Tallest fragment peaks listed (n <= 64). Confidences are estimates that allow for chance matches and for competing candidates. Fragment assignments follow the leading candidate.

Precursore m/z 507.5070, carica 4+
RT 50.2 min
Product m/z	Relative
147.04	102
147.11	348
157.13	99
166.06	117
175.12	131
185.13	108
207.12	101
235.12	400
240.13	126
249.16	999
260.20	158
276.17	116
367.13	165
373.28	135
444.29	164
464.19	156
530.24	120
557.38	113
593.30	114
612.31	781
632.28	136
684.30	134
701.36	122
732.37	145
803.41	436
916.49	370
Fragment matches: y1+ 147.11 | int PH-CO 207.12 | int PH 235.12 | a2+ 249.16 | y2+ 260.20 | int HND 367.13 | y3+ 373.28 | int DPHN 464.19 | y12++ 701.36 | y6+ 732.37 | y7+ 803.41 | y8+ 916.49
Top candidate: YIDPHNDQKLADEDLLK
Posterior probability: 0.90
Formula: C89H139N23O31 | Calculated mass: 2026.0007 Da | Share of listed intensity explained: 60% | Backbone bonds with an ion: 7 of 16 | From protein: Leucine--tRNA ligase (leuS, Q8DS85) | Order taken from the database: Y1-H5, N6-K9, D12-D14

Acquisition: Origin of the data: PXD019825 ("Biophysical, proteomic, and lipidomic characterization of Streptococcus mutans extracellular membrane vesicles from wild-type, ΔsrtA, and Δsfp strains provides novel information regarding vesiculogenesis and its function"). Material from Streptococcus mutans serotype C was analysed. The sample: material: cytoplasmic membrane; medium: Terleckyj defined medium; genotype: srtA deletion. Proteolytic enzyme: trypsin. The instrument in this experiment was Q Exactive HF.